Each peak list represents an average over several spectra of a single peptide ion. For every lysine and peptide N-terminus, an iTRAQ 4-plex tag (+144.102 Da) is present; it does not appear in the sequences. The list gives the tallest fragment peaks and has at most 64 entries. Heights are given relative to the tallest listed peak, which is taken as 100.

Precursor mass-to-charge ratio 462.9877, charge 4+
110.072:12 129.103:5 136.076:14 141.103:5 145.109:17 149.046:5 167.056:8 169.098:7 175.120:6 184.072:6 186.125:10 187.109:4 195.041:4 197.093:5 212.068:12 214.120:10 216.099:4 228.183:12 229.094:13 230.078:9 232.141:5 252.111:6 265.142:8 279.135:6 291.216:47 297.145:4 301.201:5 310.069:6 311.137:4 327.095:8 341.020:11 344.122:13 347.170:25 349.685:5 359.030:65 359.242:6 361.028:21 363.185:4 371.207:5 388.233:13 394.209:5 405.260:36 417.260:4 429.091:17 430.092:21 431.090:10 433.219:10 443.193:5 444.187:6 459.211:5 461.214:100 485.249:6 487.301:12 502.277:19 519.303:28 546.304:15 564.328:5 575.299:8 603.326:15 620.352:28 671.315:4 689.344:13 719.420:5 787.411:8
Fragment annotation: 291.22 y1, 405.26 y2, 519.30 y3, 620.35 y4, 719.42 y5, 232.14 b1, 347.17 b2, 461.21 b3, 787.41 b6, 388.23 y2-NH3, 502.28 y3-NH3, 603.33 y4-NH3, 444.19 b3-NH3, 671.32 b5-NH3, 433.22 a3, 186.13 internal NV-CO, 214.12 internal NV, 216.10 internal TN, 229.09 internal NN, 230.08 internal DN, 344.12 internal NND, 443.19 internal VNND, 145.11 intact tag
Possible identities:
- SDNINVNNDVTNNK (confident)
Formula: C69[13C]6H125N23[15N]2O29 | Bonds covered: 9 of 13

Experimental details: This sample is of Plasmodium falciparum origin. Fragmentation was carried out by HCD.